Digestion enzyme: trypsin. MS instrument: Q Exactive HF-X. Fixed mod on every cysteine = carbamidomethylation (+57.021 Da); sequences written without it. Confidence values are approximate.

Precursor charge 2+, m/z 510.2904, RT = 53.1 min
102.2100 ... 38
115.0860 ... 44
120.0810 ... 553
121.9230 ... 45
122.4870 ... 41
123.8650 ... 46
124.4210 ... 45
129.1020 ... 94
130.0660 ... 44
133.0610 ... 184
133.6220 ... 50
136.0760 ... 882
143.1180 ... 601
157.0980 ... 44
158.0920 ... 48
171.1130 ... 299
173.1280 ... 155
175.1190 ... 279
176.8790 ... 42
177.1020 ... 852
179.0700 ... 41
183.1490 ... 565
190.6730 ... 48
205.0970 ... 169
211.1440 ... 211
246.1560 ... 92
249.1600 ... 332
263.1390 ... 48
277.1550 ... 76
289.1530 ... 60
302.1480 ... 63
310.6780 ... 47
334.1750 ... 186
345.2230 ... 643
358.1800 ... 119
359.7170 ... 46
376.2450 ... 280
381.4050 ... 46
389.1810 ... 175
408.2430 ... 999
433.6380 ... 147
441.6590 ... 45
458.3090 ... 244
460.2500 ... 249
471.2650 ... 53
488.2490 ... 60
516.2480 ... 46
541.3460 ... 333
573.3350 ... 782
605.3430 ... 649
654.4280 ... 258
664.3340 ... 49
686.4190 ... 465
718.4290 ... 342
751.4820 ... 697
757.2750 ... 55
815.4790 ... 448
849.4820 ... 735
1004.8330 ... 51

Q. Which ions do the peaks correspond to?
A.
175.1190	y1
246.1560	y2
345.2230	y3
458.3090	y4
605.3430	y5
718.4290	y6
359.7170	y6++
815.4790	y7
408.2430	y7++
205.0970	b2
302.1480	b3
158.0920	y1-NH3
541.3460	y5-CH4SO
654.4280	y6-CH4SO
751.4820	y7-CH4SO
376.2450	y7-CH4SO++
177.1020	a2
358.1800	int(PLM[Oxidation])
471.2650	int(PLM[Oxidation]L)
120.0810	Imm-F

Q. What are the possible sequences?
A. GFPLM[Oxidation]LVAR (very strong)

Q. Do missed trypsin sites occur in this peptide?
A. Zero missed sites.